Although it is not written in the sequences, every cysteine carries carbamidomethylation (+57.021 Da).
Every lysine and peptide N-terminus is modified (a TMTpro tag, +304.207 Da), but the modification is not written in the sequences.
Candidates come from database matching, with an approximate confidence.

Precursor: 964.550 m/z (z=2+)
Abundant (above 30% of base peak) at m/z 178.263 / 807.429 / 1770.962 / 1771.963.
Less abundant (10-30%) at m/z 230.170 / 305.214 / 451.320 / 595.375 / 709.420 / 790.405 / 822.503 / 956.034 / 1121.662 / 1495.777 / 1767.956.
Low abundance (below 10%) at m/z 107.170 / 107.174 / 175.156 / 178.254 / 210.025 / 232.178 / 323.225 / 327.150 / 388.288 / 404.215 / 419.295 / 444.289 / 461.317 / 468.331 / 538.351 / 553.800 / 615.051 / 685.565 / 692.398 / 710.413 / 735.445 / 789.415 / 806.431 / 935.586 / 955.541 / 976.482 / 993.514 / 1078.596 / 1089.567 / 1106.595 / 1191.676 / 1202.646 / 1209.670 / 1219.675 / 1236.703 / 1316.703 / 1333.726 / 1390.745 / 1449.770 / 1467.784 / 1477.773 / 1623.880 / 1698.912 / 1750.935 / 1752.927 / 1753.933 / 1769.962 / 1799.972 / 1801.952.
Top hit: RSGSDWILNGSK - 0.99
PTMs: only the fixed ones
Molecular formula: C72[13C]14H140N20[15N]4O25
Theoretical neutral mass: 1927.0773 Da
Bond coverage: 9 of 11
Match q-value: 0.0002
Species: Mus musculus
Neutral mass: 1927.085 Da
Order not fixed by the main ion series: S2-S4
Identified fragments: 807.429 is b5 | 956.034 is precursor-NH3(2+) | 1121.662 is y7 | 709.420 is y4 | 451.320 is y1 | 822.503 is y5 | 790.405 is b5-NH3 | 595.375 is y3 | 305.214 is whole tag | 461.317 is b1 | 955.541 is precursor-H2O(2+) | 1089.567 is b7-NH3 | 1202.646 is b8-NH3 | 993.514 is b6 | 976.482 is b6-NH3 | 1106.595 is b7 | 1219.675 is b8 | 1078.596 is a7 | 1236.703 is y8 | 1333.726 is b9 | 1390.745 is b10 | 1191.676 is a8 | 1477.773 is b11 | 1449.770 is y11-H2O | 538.351 is y2 | 935.586 is y6 | 1467.784 is y11 | 1316.703 is b9-NH3 | 553.800 is b7(2+) | 692.398 is b4 | 789.415 is b5-H2O

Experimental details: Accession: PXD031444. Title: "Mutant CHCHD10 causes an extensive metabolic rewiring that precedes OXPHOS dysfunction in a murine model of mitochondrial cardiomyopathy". Origin (species): Mus musculus. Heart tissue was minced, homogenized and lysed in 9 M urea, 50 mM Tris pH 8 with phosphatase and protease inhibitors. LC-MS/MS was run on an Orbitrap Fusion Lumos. Recorded for this sample: material: heart. Digested with trypsin. Tandem mass spectra were obtained on Orbitrap Fusion Lumos by means of HCD fragmentation.